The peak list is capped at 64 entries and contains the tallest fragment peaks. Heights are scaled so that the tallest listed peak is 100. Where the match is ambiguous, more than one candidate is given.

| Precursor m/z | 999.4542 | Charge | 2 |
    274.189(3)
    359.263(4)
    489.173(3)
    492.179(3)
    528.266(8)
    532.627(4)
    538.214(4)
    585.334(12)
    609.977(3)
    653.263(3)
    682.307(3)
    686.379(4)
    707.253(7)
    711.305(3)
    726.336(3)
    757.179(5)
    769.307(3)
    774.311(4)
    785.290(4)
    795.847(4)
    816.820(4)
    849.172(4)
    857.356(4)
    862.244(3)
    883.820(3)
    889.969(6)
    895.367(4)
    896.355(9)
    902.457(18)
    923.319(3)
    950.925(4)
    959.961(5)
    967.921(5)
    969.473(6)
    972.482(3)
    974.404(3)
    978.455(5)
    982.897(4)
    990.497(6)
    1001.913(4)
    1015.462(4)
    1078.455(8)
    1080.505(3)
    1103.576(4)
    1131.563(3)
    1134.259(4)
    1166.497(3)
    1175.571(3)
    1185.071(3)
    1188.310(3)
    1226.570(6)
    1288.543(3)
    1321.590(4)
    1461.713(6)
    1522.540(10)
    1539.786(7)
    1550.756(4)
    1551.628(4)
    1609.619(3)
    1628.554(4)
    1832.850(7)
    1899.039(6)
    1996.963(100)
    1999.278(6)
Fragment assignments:
902.457	y8
585.334	y5
896.355	b8
1078.455	b10-H2O
686.379	y6
274.189	y2
Match: ADM(+15.99)DQFTASISETPVDVR (probable, 90%)
Mods: oxidation on M3 | Elemental formula: C83H132N22O33S | Calculated monoisotopic mass: 1996.9048 Da | Bond coverage: 5 of 17 | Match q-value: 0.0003 | Protein: Amyloid beta precursor like protein 2 (APLP2, Q06481) | Taxon: Homo sapiens

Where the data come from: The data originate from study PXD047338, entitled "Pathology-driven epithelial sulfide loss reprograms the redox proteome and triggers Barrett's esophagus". Source species: Homo sapiens. Sample conditions: material: esophageal biopsy. The peptides result from digestion with trypsin. Instrument | timsTOF Pro 2.